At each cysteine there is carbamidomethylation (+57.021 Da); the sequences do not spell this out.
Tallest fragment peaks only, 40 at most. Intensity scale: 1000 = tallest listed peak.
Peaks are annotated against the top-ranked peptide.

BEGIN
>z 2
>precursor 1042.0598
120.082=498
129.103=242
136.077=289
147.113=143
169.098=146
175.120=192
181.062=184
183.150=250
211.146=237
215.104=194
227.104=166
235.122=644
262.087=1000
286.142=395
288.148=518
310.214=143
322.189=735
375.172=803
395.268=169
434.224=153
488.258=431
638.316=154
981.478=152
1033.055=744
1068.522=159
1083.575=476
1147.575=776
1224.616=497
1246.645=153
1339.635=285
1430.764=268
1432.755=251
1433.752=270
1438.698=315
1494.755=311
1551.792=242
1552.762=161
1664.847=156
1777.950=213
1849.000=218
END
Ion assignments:
- 1033.055: parent-H2O++
- 322.189: y2
- 235.122: b2
- 288.148: b3-H2O
- 120.082: immonium F
- 1224.616: y11
- 1438.698: y13
- 1339.635: y12
- 1551.792: y14
- 1849.000: y17
- 1777.950: y16
- 215.104: internal VD
- 175.120: y1
- 395.268: internal PALL
- 1068.522: y9
- 1664.847: y15
- 981.478: y8
- 169.098: internal PA
First choice: HPALLLVDGVSSICALDFR (confident, 99%)
Molecular formula: C93H151N25O27S | Explained intensity: 46% | Backbone bonds with an ion: 11 of 18 | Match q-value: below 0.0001 | Measured neutral mass: 2082.105 Da

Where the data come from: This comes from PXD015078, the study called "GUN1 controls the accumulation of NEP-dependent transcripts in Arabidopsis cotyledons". The origin of the sample is Arabidopsis thaliana. Soluble protein extracts from 6-day-old seedlings grown on plates with or without the plastid translation inhibitor lincomycin were analysed by DDA proteomics to find chloroplast transit peptide fragments. Wild type and gun1 mutants were compared; the runs here are wild type (Col-0) only. Conditions of this sample: strain: Col-0; genotype: wild type; material: seedlings (cotyledons); treatment: lincomycin; time: 6 days after sowing; extract: soluble protein fraction. The protease used was trypsin. The instrument was Q Exactive.